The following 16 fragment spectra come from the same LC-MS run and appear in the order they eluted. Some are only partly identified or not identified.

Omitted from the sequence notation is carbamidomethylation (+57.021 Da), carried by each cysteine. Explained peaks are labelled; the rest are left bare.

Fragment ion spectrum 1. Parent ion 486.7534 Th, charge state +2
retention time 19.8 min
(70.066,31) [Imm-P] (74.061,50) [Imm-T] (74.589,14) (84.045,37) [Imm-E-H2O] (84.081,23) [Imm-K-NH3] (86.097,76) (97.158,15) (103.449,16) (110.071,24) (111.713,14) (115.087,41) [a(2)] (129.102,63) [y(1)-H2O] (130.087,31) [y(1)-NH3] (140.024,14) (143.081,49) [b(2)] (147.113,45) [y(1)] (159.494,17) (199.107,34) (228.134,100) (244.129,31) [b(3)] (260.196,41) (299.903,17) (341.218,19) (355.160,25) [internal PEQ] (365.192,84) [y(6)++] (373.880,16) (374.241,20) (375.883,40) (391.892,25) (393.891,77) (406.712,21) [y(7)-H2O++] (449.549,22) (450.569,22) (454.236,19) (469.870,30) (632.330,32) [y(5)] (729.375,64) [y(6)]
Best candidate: AATPEQVEK
Confidence in the match: almost certain
PTMs: none | Theoretical neutral mass: 971.4924 Da | Explained intensity: 48% | Bonds covered: 4 of 8 | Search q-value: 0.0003 | Order not shown by the fragments: E5-E8

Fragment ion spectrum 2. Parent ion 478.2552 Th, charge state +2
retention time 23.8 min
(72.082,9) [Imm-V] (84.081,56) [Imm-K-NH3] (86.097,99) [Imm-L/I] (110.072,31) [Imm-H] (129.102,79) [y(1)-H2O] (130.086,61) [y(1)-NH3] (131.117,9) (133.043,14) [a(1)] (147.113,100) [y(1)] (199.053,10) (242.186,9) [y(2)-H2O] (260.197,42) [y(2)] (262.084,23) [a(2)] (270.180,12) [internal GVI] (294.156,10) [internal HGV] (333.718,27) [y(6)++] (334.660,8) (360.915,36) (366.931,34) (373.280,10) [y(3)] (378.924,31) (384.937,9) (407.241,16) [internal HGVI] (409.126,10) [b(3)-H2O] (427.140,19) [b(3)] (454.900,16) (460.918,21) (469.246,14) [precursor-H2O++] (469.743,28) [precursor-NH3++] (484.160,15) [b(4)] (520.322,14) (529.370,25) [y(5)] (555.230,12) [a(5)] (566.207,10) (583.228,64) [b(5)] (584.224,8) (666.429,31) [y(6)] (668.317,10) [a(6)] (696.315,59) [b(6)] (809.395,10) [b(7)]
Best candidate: CEHGVILK
Confidence in the match: almost certain
PTMs: only the fixed ones | Theoretical neutral mass: 954.4957 Da | Explained intensity: 81% | Bonds covered: 6 of 7 | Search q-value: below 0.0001 | Order not shown by the fragments: C1-E2

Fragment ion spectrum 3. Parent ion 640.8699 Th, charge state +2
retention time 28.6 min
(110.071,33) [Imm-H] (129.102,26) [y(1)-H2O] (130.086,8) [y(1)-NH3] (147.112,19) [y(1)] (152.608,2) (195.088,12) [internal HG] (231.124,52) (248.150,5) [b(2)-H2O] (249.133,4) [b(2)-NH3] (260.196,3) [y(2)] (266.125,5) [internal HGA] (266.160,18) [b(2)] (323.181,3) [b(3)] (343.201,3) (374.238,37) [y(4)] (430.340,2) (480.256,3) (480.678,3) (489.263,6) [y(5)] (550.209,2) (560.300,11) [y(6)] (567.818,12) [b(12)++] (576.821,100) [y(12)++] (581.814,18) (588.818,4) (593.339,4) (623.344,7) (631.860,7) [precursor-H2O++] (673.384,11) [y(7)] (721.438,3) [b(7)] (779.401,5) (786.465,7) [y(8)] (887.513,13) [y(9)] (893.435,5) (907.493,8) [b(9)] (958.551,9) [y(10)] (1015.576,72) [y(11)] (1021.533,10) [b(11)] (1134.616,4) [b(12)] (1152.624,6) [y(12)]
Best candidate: KHGATIIADGGIK
Confidence in the match: almost certain
PTMs: none | Theoretical neutral mass: 1279.7248 Da | Explained intensity: 80% | Bonds covered: 11 of 12 | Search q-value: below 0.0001 | Order not shown by the fragments: none

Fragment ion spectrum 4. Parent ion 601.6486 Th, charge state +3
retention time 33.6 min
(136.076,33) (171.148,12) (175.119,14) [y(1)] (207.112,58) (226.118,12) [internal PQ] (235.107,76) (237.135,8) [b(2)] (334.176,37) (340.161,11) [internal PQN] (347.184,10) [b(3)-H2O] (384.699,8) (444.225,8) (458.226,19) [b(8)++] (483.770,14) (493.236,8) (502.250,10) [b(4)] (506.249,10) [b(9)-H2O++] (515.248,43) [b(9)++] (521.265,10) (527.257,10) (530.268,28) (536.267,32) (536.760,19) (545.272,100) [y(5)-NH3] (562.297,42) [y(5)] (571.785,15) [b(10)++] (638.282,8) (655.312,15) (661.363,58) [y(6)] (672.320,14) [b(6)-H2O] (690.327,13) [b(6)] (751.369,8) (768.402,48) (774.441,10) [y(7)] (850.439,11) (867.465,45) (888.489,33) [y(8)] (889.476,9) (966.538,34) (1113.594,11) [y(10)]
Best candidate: HVQHTSPQNIVNVSSR
Confidence in the match: almost certain
PTMs: none | Theoretical neutral mass: 1801.9183 Da | Explained intensity: 45% | Bonds covered: 8 of 15 | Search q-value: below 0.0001 | Order not shown by the fragments: H1-V2, Q3-H4, T5-S6, P7-Q8, N12-S15
Likely co-fragmented peptide: AYVVLQNHEK (2+), giving b(2) 235.11, b(3) 334.18, y(4) 527.26, y(5) 655.31, y(6) 768.40, y(7) 867.47, y(8) 966.54

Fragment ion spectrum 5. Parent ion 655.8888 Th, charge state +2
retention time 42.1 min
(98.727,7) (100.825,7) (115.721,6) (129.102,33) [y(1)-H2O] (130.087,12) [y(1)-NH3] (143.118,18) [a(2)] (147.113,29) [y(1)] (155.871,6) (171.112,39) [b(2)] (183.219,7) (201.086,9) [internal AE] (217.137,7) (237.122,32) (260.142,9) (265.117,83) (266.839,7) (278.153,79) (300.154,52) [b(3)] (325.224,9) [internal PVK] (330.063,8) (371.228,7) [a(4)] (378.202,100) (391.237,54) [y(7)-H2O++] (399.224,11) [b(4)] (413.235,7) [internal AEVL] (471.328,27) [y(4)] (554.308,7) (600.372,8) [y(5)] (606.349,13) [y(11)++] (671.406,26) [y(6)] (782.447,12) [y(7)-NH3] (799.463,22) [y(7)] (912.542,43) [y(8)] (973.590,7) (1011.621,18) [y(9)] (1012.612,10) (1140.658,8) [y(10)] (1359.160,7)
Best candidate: VAEVLQAEPVKK
Confidence in the match: almost certain
PTMs: none | Theoretical neutral mass: 1309.7606 Da | Explained intensity: 54% | Bonds covered: 9 of 11 | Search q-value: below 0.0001 | Order not shown by the fragments: P9-K11

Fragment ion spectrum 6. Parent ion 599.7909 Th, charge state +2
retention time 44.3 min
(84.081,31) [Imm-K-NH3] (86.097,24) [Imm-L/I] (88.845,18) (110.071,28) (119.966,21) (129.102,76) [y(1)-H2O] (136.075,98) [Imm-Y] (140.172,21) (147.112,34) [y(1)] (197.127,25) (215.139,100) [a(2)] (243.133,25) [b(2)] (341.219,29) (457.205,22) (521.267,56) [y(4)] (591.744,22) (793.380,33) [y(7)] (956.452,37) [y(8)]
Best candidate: EIYSANPNYK
Confidence in the match: highly likely
PTMs: none | Theoretical neutral mass: 1197.5666 Da | Explained intensity: 73% | Bonds covered: 4 of 9 | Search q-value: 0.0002 | Order not shown by the fragments: E1-I2, S4-N6, P7-Y9

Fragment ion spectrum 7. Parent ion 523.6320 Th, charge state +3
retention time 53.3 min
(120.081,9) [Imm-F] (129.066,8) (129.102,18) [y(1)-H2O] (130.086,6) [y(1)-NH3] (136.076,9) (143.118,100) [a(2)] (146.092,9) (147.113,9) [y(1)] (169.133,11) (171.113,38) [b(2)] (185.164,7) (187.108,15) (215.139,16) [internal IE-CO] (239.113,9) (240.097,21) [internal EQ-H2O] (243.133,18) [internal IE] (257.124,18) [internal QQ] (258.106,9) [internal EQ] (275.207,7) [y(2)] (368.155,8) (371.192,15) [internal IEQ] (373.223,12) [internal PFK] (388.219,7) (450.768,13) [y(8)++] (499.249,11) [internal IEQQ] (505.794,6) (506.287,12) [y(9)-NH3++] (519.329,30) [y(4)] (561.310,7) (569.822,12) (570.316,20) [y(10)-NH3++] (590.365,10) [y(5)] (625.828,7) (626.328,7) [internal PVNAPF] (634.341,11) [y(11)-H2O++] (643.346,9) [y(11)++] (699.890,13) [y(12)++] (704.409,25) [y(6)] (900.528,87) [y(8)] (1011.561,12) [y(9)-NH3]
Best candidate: AVIEQQPVNAPFKK
Confidence in the match: almost certain
PTMs: none | Theoretical neutral mass: 1567.8722 Da | Explained intensity: 83% | Bonds covered: 8 of 13 | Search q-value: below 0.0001 | Order not shown by the fragments: A1-V2, E4-Q6, P7-V8, P11-F12

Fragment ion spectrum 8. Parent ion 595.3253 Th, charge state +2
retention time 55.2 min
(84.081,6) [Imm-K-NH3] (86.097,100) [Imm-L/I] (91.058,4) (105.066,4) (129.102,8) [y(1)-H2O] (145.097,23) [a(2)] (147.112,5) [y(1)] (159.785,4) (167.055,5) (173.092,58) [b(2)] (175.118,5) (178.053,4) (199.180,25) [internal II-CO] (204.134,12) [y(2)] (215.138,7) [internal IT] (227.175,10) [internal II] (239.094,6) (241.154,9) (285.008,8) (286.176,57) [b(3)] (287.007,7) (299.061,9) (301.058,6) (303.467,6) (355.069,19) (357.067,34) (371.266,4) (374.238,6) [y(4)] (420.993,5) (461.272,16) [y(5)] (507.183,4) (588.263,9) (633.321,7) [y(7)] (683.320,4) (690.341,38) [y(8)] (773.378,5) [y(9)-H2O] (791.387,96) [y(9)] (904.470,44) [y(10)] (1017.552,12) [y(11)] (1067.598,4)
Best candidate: TAIITGGDSGIGK
Confidence in the match: almost certain
PTMs: none | Theoretical neutral mass: 1188.6350 Da | Explained intensity: 77% | Bonds covered: 9 of 12 | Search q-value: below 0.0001 | Order not shown by the fragments: T1-A2, G7-D8, G10-I11

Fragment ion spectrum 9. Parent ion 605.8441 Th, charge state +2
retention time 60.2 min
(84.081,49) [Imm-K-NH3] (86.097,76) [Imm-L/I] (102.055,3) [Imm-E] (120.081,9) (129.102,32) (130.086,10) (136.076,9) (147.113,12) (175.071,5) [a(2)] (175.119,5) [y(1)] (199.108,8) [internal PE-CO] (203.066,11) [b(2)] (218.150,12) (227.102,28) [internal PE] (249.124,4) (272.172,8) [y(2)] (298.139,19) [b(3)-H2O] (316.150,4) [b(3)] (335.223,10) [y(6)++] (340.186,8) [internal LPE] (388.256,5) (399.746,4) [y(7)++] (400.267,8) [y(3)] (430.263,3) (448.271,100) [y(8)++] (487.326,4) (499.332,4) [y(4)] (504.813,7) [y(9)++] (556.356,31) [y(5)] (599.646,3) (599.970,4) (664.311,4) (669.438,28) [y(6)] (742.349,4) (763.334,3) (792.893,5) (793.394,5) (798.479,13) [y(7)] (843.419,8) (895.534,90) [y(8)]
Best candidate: DSLPEIGVKPR
Confidence in the match: almost certain
PTMs: none | Theoretical neutral mass: 1209.6717 Da | Explained intensity: 79% | Bonds covered: 9 of 10 | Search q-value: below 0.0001 | Order not shown by the fragments: D1-S2

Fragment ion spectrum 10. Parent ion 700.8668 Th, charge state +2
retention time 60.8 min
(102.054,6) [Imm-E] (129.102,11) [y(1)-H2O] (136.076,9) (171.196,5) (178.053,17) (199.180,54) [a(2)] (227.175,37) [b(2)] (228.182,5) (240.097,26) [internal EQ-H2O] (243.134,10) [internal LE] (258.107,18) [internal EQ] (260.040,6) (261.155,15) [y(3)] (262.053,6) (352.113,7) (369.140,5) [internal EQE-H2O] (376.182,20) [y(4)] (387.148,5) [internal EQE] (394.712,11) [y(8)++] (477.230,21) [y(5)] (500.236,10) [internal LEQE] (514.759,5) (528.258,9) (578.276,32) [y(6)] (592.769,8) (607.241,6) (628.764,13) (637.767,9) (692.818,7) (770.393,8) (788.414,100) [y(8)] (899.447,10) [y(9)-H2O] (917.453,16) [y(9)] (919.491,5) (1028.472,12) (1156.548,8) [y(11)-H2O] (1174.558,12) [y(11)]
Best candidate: LLEQEPITTDGGK
Confidence in the match: almost certain
PTMs: none | Theoretical neutral mass: 1399.7195 Da | Explained intensity: 76% | Bonds covered: 7 of 12 | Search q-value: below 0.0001 | Order not shown by the fragments: E3-Q4, P6-I7, G11-K13

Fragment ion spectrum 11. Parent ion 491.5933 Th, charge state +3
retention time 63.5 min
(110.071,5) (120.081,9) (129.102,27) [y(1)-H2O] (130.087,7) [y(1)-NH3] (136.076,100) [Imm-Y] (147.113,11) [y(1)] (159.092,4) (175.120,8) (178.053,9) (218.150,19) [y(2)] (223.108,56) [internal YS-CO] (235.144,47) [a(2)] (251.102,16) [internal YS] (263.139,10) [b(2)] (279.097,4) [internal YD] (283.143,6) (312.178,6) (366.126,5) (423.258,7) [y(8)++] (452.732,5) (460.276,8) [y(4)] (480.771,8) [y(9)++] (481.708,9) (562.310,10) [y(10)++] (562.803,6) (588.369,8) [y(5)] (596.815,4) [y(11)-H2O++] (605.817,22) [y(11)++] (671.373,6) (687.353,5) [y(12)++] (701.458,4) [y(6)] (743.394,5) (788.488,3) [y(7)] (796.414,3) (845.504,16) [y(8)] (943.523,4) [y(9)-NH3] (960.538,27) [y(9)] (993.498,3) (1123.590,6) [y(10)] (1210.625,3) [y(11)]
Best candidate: VYSYDGSLKLEAK
Confidence in the match: almost certain
PTMs: none | Theoretical neutral mass: 1471.7559 Da | Explained intensity: 83% | Bonds covered: 11 of 12 | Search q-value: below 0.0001 | Order not shown by the fragments: L10-E11

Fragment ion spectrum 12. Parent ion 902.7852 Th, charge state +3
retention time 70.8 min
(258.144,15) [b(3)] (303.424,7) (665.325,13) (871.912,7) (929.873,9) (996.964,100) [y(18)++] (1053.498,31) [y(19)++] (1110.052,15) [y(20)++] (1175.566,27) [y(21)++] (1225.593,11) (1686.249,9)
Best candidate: SGLVMLLPHGYEGQGPEHSSGRIER
Confidence in the match: about even

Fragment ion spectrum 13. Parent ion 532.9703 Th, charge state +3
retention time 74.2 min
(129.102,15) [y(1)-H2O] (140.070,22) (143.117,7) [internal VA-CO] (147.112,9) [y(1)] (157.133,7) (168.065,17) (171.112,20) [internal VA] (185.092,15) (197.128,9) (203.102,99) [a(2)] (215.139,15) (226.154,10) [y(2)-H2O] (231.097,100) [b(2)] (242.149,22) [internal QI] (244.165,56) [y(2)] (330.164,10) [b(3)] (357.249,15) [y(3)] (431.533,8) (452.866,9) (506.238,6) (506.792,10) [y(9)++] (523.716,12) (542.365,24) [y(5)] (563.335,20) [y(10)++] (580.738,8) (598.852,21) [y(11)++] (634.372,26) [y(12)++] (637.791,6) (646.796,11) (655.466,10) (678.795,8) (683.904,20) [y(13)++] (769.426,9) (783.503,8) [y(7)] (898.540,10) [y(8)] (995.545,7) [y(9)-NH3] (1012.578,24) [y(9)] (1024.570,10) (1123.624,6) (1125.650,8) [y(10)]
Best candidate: TEVAALNDQIGKLPK
Confidence in the match: almost certain
PTMs: none | Theoretical neutral mass: 1595.8883 Da | Explained intensity: 74% | Bonds covered: 11 of 14 | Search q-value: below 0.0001 | Order not shown by the fragments: T1-E2, Q9-I10, G11-K12

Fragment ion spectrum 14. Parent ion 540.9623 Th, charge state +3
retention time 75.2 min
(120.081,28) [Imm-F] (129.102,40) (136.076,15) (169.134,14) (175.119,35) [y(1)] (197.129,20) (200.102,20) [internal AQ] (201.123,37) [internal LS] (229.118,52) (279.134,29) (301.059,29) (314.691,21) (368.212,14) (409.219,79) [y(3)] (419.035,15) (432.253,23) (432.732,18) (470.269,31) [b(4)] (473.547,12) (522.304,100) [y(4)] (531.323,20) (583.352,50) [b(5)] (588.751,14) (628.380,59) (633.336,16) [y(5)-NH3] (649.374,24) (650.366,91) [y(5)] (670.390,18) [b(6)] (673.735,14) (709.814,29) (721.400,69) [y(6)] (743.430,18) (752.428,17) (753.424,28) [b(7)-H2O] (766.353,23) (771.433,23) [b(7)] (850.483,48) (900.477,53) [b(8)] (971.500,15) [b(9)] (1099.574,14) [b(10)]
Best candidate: AREILSTEAQLSFR
Confidence in the match: almost certain
PTMs: none | Theoretical neutral mass: 1619.8631 Da | Explained intensity: 55% | Bonds covered: 9 of 13 | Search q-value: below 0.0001 | Order not shown by the fragments: A1-I4, S12-F13

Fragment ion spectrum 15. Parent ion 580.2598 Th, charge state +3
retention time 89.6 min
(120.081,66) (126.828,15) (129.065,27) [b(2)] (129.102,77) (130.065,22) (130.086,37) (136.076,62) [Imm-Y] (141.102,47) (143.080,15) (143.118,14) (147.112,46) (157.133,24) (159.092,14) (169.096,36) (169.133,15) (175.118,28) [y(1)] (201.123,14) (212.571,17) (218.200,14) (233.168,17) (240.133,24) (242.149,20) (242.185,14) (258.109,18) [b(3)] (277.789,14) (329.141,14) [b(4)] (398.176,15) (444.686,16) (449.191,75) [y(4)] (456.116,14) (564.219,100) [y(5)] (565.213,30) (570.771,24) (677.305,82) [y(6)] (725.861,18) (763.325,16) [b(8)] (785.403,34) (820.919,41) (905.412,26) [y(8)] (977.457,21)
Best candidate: GAEAEYAAADIIDCGGR
Confidence in the match: almost certain
PTMs: only the fixed ones | Theoretical neutral mass: 1737.7628 Da | Explained intensity: 37% | Bonds covered: 9 of 16 | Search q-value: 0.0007 | Order not shown by the fragments: G1-A2, E5-A8, D10-I11, C14-G16

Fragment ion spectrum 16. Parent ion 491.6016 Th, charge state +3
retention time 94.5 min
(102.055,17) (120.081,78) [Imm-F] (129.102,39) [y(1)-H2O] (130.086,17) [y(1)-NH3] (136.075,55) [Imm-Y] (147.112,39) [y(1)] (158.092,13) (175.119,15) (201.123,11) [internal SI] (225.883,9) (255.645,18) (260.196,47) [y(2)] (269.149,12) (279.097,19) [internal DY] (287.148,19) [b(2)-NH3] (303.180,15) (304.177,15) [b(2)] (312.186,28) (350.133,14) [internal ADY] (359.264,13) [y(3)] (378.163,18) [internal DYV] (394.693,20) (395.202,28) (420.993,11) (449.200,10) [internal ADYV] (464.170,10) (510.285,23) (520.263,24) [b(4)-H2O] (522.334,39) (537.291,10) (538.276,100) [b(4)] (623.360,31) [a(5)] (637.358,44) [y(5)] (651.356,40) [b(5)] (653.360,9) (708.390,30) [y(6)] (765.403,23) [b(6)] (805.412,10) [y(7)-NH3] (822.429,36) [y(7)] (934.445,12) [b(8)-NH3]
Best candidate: FRFSINADYVIK
Confidence in the match: almost certain
PTMs: none | Theoretical neutral mass: 1471.7823 Da | Explained intensity: 73% | Bonds covered: 8 of 11 | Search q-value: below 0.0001 | Order not shown by the fragments: F1-R2, F3-S4, D8-Y9

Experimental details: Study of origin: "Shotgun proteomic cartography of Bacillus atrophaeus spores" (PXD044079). The sample was taken from Bacillus atrophaeus ATCC 9372. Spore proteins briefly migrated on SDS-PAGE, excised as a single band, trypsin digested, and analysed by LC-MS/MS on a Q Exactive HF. Sample conditions: strain: ATCC 9372; material: spores; extract: SDS-PAGE single band, trypsin digest. Proteins were digested with trypsin. Instrument = Q Exactive HF.